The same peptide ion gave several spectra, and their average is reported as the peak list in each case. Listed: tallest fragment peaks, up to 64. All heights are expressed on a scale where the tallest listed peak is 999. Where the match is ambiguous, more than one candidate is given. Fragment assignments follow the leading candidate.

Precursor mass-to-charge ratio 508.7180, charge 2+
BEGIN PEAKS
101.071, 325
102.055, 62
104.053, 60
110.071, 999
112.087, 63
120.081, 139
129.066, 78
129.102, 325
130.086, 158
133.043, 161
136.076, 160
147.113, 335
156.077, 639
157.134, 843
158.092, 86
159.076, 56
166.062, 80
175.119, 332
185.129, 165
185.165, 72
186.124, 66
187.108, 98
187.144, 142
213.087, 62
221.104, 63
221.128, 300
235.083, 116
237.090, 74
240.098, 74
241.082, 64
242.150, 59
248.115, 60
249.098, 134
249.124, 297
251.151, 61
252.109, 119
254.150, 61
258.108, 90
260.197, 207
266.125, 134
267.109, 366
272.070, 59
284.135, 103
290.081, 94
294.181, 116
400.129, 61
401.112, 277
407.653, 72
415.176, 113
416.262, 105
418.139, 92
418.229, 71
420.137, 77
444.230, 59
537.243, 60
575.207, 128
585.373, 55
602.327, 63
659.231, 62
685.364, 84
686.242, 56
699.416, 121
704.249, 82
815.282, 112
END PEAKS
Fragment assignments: 156.08 -> y_1 +H, 284.14 -> y_2 +Q, 415.18 -> y_3 +M, 575.21 -> y_4 +C[Carbamidomethyl], 704.25 -> y_5 +E, 185.13 -> b_2 +AL, 266.13 -> y_2-H2O, 267.11 -> y_2-NH3, 686.24 -> y_5-H2O, 815.28 -> y_6-NH3, 407.65 -> y_6-H2O++, 157.13 -> a_2, 400.13 -> int. QEC[Carbamidomethyl]-H2O, 418.14 -> int. QEC[Carbamidomethyl], 420.14 -> int. C[Carbamidomethyl]MQ, 101.07 -> immonium Q, 102.06 -> immonium E, 104.05 -> immonium M, 110.07 -> immonium H, 133.04 -> immonium C(cam)
Leading candidate: ALQEC[Carbamidomethyl]MQH [0.99]
PTMs: carbamidomethylation on C5 | Share of listed intensity explained: 47% | Source protein: Succinate dehydrogenase flavoprotein subunit (sdhA, P0AC41) | Location: 462-469 | Stretches of unproven order: A1-L2

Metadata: Taxon: Escherichia coli. Method used for fragmentation: HCD.